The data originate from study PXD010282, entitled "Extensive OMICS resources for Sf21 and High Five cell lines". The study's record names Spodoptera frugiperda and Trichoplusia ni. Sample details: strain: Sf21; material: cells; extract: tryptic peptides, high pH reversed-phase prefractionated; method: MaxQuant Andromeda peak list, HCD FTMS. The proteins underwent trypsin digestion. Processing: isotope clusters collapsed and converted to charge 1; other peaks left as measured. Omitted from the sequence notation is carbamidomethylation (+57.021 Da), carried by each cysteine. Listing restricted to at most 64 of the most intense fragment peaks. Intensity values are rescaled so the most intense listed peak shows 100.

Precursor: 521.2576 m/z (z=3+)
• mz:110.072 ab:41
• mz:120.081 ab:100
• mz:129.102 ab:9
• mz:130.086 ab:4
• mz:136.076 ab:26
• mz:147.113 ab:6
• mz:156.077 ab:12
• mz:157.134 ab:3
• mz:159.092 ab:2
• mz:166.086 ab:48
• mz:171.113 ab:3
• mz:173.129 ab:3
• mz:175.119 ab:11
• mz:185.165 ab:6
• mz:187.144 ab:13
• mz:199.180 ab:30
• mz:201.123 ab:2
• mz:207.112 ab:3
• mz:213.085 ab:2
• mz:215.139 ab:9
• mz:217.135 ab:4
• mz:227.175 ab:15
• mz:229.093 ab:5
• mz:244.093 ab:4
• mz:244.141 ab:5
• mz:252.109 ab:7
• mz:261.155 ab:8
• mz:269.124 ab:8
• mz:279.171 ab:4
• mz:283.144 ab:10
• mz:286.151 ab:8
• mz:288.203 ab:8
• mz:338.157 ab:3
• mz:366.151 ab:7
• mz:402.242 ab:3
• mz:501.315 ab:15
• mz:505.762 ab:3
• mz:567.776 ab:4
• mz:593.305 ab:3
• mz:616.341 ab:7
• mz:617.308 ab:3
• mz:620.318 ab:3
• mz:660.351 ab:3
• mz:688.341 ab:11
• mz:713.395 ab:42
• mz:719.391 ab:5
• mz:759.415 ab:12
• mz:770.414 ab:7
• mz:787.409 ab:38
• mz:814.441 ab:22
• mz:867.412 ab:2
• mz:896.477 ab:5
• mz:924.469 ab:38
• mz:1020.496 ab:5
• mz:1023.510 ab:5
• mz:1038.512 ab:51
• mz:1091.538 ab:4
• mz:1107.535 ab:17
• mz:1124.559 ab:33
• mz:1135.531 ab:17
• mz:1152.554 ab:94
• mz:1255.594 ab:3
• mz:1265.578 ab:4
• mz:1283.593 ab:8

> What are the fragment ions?
y1 166.086; y2 279.171; b2 286.151; b5 617.308; b6 688.341; b7 787.409; b8 924.469; b9 1038.512; b10 1152.554; b11 1283.593; b2-NH3 269.124; b9-H2O 1020.496; b10-NH3 1135.531; b10-H2O²⁺ 567.776; b11-H2O 1265.578; a7 759.415; a8 896.477; a10 1124.559; a11 1255.594; internal AV 171.113; internal NN 229.093; internal HN 252.109; internal HNN 366.151; imm H 110.072; imm F 120.081; imm Y 136.076

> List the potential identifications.
ERPAYAVHNNMLF - 0.99

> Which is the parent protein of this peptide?
Coatomer subunit alpha (LOC118270806, A0A9R0DV21, Spodoptera frugiperda), residues 329 to 341; number of other genes with the same peptide: 2.

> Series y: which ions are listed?
y1 and y2.

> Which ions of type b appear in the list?
b2, b5, b6, b7, b8, b9, b10 and b11.

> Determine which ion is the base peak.
That's imm F at m/z 120.081, in other words the immonium ion of phenylalanine.